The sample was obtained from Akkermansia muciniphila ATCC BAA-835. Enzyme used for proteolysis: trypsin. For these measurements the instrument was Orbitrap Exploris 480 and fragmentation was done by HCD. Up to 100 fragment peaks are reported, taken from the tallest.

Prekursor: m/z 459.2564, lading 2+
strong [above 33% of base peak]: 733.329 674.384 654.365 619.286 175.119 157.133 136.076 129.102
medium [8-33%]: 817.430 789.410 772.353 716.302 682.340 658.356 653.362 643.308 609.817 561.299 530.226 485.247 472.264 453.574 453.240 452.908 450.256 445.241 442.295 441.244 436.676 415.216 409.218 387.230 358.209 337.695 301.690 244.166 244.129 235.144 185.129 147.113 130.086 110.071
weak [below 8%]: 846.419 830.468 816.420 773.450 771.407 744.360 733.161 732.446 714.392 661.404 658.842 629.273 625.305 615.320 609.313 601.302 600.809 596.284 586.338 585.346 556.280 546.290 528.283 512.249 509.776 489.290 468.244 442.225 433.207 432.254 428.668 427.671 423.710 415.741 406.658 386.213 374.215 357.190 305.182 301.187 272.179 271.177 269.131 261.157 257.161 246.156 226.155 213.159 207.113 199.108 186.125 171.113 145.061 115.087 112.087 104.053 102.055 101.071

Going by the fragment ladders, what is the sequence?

For precursor m/z 459.2564 and charge 2+: neutral mass 916.498 Da.

y ions, from the C-terminus, starting at water plus a proton (19.018):
y1 147.113: +128.095 = K
y3 432.254: +285.141 = possibly E + R, or V + W (order not shown)
y4 561.299: +129.045 = E
y5 674.384: +113.085 = L/I
y6 773.450: +99.066 = V
y7 830.468: +57.018 = G
Remainder from the last y ion to MH+: 87.04 = S

b ladder, read from the N-terminal end, beginning with a proton (1.007):
b2 145.061: +144.054 = possibly G + S (order not shown)
b3 244.129: +99.068 = V
b ion 771.407: +527.278 = a gap (residues unknown)
The last b ion falls 128.09 short of MH+ minus water, which corresponds to K

Partial sequence: SGVLE{285.141}K. Leu and Ile weigh the same, so both are written L.

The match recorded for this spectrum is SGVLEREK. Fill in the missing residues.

The gap of 285.141 is RE, calculated 285.144.
Whole peptide: calculated 916.498 Da, measured 916.498.

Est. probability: 99%
Assigned peaks: y1 at 147.113; y3 at 432.254; y4 at 561.299; y5 at 674.384; y5++ at 337.695; y6 at 773.450; y6++ at 387.230; y7 at 830.468; y7++ at 415.741; b2 at 145.061; b3 at 244.129; b7 at 771.407; y1-H2O at 129.102; y1-NH3 at 130.086; b5-H2O at 468.244; prec-H2O++ at 450.256; immonium E at 102.055; immonium R-NH3 at 112.087